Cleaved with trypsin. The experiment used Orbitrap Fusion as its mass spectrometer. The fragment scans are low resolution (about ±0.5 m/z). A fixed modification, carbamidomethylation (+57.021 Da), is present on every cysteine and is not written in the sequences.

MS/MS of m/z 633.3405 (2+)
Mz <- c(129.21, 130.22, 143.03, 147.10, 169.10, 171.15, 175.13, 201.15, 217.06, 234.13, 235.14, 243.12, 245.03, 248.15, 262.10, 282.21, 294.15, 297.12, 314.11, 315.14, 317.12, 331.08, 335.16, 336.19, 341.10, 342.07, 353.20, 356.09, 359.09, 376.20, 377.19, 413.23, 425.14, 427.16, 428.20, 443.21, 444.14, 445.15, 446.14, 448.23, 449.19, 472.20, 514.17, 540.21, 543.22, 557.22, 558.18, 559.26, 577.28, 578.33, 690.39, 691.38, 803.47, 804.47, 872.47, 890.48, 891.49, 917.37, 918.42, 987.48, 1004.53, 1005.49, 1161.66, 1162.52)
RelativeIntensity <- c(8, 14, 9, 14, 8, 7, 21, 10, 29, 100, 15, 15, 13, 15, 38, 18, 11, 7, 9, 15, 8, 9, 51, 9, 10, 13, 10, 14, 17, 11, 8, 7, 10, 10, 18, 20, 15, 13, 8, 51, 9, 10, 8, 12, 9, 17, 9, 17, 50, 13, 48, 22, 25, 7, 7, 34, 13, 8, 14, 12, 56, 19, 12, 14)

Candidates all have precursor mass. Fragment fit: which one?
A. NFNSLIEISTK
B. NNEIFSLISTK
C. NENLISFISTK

A

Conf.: 0.99
Ion assignments: y(1) = 147.10 | a(2) = 234.13 | b(2)-NH3 = 245.03 | y(2) = 248.15 | b(2) = 262.10 | y(3)-H2O = 317.12 | y(3) = 335.16 | b(3)-NH3 = 359.09 | b(3) = 376.20 | y(4) = 448.23 | y(4) isotope = 449.19 | b(5)-NH3 or y(5)-H2O = 559.26 | y(5) = 577.28 | y(5) isotope = 578.33 | y(6) = 690.39 | y(6) isotope = 691.38 | y(7) = 803.47 | y(7) isotope = 804.47 | y(8)-H2O = 872.47 | y(8) = 890.48 | y(8) isotope = 891.49 | y(9)-NH3 = 987.48 | y(9) = 1004.53 | y(9) isotope = 1005.49